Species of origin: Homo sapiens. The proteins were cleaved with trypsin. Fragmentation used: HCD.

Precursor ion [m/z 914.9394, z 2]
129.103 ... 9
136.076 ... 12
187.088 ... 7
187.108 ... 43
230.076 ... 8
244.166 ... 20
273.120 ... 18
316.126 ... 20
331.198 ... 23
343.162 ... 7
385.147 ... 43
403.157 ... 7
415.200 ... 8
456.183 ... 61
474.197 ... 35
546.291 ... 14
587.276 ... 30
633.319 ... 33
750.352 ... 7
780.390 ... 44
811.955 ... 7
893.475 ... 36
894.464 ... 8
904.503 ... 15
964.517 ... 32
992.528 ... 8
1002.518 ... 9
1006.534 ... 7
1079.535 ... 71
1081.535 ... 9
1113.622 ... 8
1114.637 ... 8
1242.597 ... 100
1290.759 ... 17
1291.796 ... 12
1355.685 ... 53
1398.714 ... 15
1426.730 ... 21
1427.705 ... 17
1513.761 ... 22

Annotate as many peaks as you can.
244.17 → y(2)+ +PK
331.20 → y(3)+ +S
546.29 → y(5)+ +SQ
633.32 → y(6)+ +S
780.39 → y(7)+ +F
893.48 → y(8)+ +L
964.52 → y(9)+ +A
1079.54 → y(10)+ +D
1242.60 → y(11)+ +Y
1355.69 → y(12)+ +L
1426.73 → y(13)+ +A
1513.76 → y(14)+ +S
316.13 → b(3)+ +(carb)-SGQ
403.16 → b(4)+ +S
474.20 → b(5)+ +A
587.28 → b(6)+ +L
750.35 → b(7)+ +Y
129.10 → y(1)-H2O+
385.15 → b(4)-H2O+
456.18 → b(5)-H2O+
273.12 → internal-GQS
136.08 → imm. Y

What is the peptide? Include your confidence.
(carb)-SGQSALYDALFSSQSPK (prob. 0.99)